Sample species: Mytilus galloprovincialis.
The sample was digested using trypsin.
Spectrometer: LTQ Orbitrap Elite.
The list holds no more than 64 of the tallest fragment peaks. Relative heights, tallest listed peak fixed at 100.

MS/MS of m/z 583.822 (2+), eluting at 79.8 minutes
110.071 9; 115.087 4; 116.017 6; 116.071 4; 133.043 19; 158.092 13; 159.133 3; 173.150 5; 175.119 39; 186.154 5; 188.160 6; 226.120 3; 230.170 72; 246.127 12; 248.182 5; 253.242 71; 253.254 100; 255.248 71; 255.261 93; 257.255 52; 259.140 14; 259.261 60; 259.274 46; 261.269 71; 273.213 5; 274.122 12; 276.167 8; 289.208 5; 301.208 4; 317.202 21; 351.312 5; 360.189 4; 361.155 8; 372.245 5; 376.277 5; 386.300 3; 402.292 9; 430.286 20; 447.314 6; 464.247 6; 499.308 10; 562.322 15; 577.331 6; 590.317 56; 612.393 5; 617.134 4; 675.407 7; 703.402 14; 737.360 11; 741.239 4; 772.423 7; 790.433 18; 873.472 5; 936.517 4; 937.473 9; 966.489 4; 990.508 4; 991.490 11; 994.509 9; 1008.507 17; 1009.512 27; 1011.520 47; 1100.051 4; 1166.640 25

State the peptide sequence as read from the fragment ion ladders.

With a charge of 2+, the precursor at m/z 583.822 amounts to 1165.629 Da as a neutral molecule.

Reading from the C-terminal end, the y series starts at water plus a proton (19.018):
y1 175.119: +156.101 = R
y2 276.167: +101.048 = T
y4 464.247: +188.080 = a gap consistent with G + M, or S + T
y5 577.331: +113.084 = L/I
y6 737.360: +160.029 = C(+57.02)
MH+ - last y ion: 429.28 = a gap consistent with L/I + S, or T + V, after taking off the terminal +229.16

Beginning at a proton (1.007), read the b ions from the N-terminus:
b1 317.202: +316.195 = S with the terminal +229.16
b2 430.286: +113.084 = L/I
b3 590.317: +160.031 = C(+57.02)
b4 703.402: +113.085 = L/I
b5 790.433: +87.031 = S
Subtracting water and the last b ion from MH+: 358.19 = residues not identified by this step

Given the precursor mass, the b ion at 790.433 and the y ion at 276.167 break bonds that are 101.04 apart: T

The match is the peptide (+229.16)-SLC(+57.02)LSTTR. Its calculated mass is 1165.633 Da. Caveat: nothing in these steps tells L from I.

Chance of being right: 0.99
What each peak is: y1 at 175.119; y2 at 276.167; y4 at 464.247; y5 at 577.331; y6 at 737.360; b1 at 317.202; b2 at 430.286; b3 at 590.317; b4 at 703.402; b5 at 790.433; y1-NH3 at 158.092; y2-NH3 at 259.140; y3-NH3 at 360.189; b5-H2O at 772.423; b6-H2O at 873.472; a1 at 289.208; a2 at 402.292; a3 at 562.322; a4 at 675.407; precursor at 1166.640; int. C(+57.02)LS at 361.155; Imm-C(cam) at 133.043; intact tag at 230.170